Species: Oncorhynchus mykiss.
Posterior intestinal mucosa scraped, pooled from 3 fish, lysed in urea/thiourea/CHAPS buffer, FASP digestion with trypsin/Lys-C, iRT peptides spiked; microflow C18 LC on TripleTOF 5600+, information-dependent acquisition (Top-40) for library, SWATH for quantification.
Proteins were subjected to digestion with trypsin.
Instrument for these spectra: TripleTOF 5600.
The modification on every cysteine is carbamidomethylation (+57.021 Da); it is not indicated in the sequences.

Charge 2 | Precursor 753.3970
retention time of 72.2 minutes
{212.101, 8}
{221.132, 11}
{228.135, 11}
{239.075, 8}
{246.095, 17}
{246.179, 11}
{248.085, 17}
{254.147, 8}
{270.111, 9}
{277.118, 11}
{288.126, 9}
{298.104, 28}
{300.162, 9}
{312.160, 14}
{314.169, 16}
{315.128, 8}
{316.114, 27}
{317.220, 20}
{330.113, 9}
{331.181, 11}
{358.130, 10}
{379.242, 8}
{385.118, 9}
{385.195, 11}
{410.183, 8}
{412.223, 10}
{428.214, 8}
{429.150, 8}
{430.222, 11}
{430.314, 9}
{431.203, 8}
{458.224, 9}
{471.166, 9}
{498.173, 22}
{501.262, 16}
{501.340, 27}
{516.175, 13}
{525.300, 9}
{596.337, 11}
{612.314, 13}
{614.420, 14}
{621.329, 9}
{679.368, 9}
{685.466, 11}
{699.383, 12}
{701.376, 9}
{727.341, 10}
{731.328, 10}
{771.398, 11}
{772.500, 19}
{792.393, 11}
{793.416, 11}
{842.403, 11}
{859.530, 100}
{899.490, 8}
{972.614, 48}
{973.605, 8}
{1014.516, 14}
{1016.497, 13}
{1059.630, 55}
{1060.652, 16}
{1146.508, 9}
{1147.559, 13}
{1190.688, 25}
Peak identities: 246.18: y2 +VK, 317.22: y3 +A, 501.34: y5 +AL, 614.42: y6 +L, 685.47: y7 +A, 772.50: y8 +S, 859.53: y9 +S, 972.61: y10 +L, 1059.63: y11 +S, 1190.69: y12 +M, 316.11: b3 +EGE, 298.10: b3-H2O, 429.15: b4-H2O, 516.18: b5-H2O
Plausible peptides:
#1 EGEMSLSSALALAVK | 99%
Molecular formula: C64H112N16O23S; Intensity explained: 43%; Measured neutral mass: 1504.779 Da; Stretches of unproven order: E1-E3, A11-L12, V14-K15